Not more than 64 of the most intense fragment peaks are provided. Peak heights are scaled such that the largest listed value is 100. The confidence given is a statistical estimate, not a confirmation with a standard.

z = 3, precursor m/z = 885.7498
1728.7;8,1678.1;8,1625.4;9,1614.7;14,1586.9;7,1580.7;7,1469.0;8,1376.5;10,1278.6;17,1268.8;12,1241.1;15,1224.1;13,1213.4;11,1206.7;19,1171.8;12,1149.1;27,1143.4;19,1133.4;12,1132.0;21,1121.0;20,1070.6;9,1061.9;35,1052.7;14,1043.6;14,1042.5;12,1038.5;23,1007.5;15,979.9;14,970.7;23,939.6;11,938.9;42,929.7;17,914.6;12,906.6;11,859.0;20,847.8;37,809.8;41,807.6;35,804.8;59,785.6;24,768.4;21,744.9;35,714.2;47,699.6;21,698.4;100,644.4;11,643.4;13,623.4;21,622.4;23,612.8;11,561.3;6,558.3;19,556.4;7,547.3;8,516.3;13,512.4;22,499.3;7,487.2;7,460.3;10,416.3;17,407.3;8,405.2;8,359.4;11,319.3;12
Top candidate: TQASQQHSASSQEDEQKSPGKGPSR (prob. 90%)
PTMs: none
Elemental formula: C105H171N37O44
Monoisotopic mass: 2654.2281 Da
Mass error: -0.2 ppm
Matched intensity: 40%
From protein: SH3 domain-containing protein 21 (Sh3d21, Q7TSG5)
Measured neutral mass: 2654.228 Da
Order not fixed by the main ion series: T1-Q2, A3-Q5, Q6-A9, S10-E13, D14-E15, Q16-K17, P19-K21, P23-S24
Fragment matches:
y3: 359.4
y4: 416.3
b5-NH3: 499.3
b5: 516.3
y12++: 643.4
y7: 698.4
y20+++: 714.2
y8-NH3: 768.4
y8: 785.6
b15++: 807.6
y23+++: 809.8
y16++: 859.0
b9: 939.6
b18-H2O++: 970.7
b18++: 979.9
y20++: 1070.6
b22++: 1149.1
b24++: 1241.1
y24-H2O++ or y12-NH3: 1268.8
b15: 1614.7

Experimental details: The biological material was derived from Mus musculus. Conditions of this sample: material: testis; treatment: anti-ASB1 immunoprecipitation; extract: immunoprecipitate, in-gel tryptic digest. The proteins underwent trypsin digestion. The mass spectrometer used for acquisition was LTQ Orbitrap Velos. The fragment scans are low resolution (about ±0.5 m/z).